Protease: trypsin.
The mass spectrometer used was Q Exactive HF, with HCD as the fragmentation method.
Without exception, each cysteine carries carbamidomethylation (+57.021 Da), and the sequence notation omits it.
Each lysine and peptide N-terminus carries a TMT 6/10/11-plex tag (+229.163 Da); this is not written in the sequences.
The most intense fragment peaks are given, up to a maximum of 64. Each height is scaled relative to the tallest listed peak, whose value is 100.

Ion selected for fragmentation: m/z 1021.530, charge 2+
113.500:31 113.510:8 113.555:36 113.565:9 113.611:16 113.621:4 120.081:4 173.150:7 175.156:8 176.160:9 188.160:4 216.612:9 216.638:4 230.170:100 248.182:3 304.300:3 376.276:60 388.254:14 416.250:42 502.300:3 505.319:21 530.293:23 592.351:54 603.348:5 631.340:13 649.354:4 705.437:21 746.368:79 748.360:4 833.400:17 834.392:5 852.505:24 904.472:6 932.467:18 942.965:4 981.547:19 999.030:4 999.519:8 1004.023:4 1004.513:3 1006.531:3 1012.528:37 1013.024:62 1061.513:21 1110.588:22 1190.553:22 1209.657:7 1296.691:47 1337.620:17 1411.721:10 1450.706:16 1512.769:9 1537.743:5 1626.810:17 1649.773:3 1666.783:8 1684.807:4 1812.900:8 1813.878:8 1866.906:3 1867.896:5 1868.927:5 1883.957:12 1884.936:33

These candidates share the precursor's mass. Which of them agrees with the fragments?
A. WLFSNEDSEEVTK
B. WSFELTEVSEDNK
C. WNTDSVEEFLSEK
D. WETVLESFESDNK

WNTDSVEEFLSEK, option C. Count the b and y ions that match: 7 for A, 4 for B, 24 for C and 4 for D.

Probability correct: 0.99
Interpreted peaks:
230.170  intact tag
746.368  b_4+
1013.024  prec-NH3++
376.276  y_1+
592.351  y_3+
1296.691  y_9+
416.250  b_1+
1012.528  prec-H2O++
852.505  y_5+
530.293  b_2+
1190.553  b_8+
1110.588  y_7+
505.319  y_2+
1061.513  b_7+
705.437  y_4+
981.547  y_6+
932.467  b_6+
1626.810  y_12+
833.400  b_5+
1337.620  b_9+
1450.706  b_10+
388.254  a_1+
631.340  b_3+
1411.721  y_10+
1512.769  y_11+
1666.783  b_12+
1209.657  y_8+
904.472  a_6+
1537.743  b_11+
603.348  a_3+
120.081  Imm-F
502.300  a_2+